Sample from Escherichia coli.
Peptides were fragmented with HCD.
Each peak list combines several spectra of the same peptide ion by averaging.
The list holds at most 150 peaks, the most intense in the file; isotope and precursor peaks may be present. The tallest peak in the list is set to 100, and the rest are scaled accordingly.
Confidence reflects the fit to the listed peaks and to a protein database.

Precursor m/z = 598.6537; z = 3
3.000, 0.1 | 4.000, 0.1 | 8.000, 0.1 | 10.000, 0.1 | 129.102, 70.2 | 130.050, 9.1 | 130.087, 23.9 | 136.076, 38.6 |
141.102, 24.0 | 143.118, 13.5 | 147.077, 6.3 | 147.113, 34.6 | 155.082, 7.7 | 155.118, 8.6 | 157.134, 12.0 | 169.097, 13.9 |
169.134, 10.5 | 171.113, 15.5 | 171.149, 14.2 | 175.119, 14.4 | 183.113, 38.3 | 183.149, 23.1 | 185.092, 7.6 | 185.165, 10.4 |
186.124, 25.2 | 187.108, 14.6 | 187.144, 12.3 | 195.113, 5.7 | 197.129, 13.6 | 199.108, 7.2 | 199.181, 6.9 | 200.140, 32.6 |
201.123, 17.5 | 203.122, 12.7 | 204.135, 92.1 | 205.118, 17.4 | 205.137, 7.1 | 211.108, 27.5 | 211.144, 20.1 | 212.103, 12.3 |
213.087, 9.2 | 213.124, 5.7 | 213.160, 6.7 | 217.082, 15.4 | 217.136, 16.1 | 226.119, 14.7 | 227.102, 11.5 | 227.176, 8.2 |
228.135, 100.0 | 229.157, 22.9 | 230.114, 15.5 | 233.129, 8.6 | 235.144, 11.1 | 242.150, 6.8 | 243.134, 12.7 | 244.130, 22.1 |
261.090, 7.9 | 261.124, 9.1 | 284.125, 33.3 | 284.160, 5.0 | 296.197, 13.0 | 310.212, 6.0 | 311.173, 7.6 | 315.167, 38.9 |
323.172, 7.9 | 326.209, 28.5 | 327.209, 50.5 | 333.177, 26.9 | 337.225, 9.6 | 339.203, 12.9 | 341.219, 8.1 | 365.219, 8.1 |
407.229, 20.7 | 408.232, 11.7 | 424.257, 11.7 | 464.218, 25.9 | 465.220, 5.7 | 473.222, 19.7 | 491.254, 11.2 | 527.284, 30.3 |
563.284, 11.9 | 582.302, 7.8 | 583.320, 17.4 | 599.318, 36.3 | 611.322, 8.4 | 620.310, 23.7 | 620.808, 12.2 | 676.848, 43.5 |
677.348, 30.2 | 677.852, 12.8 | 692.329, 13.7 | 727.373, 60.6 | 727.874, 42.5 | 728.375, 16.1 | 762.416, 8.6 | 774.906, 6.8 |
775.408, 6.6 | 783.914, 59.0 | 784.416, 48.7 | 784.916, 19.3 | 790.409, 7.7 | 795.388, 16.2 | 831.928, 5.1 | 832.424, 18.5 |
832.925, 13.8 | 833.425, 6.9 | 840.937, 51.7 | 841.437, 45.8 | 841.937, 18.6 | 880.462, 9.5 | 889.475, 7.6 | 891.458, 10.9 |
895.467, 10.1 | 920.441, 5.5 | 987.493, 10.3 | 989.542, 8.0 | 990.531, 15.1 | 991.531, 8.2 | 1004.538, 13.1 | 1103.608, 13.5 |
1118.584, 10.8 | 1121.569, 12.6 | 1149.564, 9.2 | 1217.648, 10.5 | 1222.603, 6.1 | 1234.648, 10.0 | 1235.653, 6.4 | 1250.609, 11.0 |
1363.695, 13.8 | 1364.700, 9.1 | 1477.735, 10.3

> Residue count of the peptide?
The peptide has 15 residues.

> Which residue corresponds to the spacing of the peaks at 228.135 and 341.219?
The match is leucine or isoleucine (L/I): gap 113.084, residue mass 113.084.

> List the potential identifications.
INLTLYRLDEVMEGK (almost certain)

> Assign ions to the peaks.
- 228.135: b2
- 204.135: y2
- 129.102: y1-H2O
- 727.373: y12++
- 783.914: y13++
- 840.937: y14++
- 784.416: y13++ isotope
- 841.437: y14++ isotope
- 676.848: y11++
- 727.874: y12++ isotope
- 315.167: y3-H2O
- 136.076: imm Y
- 147.113: y1
- 200.140: a2
- 677.348: y11++ isotope
- 211.108: b2-NH3
- 333.177: y3
- 464.218: y4
- 186.124: y2-H2O
- 130.087: y1-NH3
- 620.310: y10++
- 784.916: y13++ 2nd isotope
- 841.937: y14++ 2nd isotope
- 832.424: y14-NH3++
- 728.375: y12++ 2nd isotope
- 187.108: y2-NH3
- 832.925: y14-NH3++ isotope
- 692.329: y6
- 677.852: y11++ 2nd isotope
- 620.808: y10++ isotope
- 563.284: y5
- 424.257: b4-H2O
- 341.219: b3
- 261.090: int(ME)
- 205.137: y2 isotope
- 833.425: y14-NH3++ 2nd isotope
- 774.906: y13-H2O++
- 775.408: y13-H2O++ isotope
- 465.220: y4 isotope
- 920.441: y8
- 831.928: y14-H2O++